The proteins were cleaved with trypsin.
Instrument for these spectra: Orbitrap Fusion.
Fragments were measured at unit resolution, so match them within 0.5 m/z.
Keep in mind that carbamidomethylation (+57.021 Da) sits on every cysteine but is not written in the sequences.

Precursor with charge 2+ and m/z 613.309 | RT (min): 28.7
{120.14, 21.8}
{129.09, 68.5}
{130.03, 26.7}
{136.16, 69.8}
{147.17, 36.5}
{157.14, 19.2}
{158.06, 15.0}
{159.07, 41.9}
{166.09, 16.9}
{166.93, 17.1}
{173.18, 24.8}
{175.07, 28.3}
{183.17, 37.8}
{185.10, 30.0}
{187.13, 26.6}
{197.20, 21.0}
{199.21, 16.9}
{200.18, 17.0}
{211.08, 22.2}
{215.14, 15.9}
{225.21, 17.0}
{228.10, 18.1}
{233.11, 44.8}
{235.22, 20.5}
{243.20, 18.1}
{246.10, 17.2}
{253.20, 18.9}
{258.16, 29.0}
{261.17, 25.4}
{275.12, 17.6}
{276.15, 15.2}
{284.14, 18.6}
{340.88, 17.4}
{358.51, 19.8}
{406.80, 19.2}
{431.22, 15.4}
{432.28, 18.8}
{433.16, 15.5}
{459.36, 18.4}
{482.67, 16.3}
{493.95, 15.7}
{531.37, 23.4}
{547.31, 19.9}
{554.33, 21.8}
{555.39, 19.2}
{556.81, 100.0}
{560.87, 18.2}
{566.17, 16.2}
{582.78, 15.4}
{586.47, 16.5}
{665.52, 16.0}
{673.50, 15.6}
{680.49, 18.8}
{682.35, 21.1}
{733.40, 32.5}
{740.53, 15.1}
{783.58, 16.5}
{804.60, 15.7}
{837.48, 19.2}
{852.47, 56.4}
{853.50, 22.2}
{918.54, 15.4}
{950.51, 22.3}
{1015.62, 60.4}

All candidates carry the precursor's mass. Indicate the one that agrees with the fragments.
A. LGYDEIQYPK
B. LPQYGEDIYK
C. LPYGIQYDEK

Choice C, LPYGIQYDEK. Tally of matched b and y ions: 3 for A, 4 for B and 10 for C.

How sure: 0.99
Peak labels:
- 147.17: y1
- 554.33: y4
- 682.35: y5
- 852.47: y7
- 1015.62: y8
- 556.81: y9++
- 211.08: b2
- 431.22: b4
- 950.51: b8
- 129.09: y1-H2O
- 258.16: y2-H2O
- 183.17: a2
- 136.16: immonium Y
- 853.50: y7 M+1